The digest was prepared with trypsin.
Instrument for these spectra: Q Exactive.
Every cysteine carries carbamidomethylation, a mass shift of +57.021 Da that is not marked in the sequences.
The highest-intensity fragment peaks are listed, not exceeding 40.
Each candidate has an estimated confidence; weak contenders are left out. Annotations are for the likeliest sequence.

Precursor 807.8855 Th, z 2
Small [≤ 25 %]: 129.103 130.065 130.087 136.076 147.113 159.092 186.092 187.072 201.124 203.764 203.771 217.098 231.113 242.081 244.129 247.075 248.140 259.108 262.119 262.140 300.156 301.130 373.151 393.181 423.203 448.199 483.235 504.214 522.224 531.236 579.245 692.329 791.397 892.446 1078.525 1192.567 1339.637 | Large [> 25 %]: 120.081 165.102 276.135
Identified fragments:
m/z 120.081: F immonium
m/z 129.103: y1-H2O
m/z 130.087: y1-NH3
m/z 147.113: y1
m/z 159.092: W immonium
m/z 187.072: GQ[+0.9840] internal
m/z 201.124: TV internal
m/z 244.129: y2-H2O
m/z 247.075: MD internal
m/z 248.140: a2
m/z 259.108: b2-NH3
m/z 262.119: FN internal
m/z 262.140: y2
m/z 276.135: b2
m/z 300.156: LGQ[+0.9840] internal
m/z 301.130: NW internal
m/z 393.181: y3
m/z 423.203: b3
m/z 448.199: FNW internal
m/z 504.214: y4-H2O
m/z 522.224: y4
m/z 579.245: y5
m/z 692.329: y6
m/z 791.397: y7
m/z 892.446: y8
m/z 1078.525: y9
m/z 1192.567: y10
m/z 1339.637: y11
Best hit: FQFNWTVLGQ[+0.9840]MDK
ID confidence: firm
Modifications: deamidation on Q10
Error: +1.0 ppm
Intensity explained: 83%
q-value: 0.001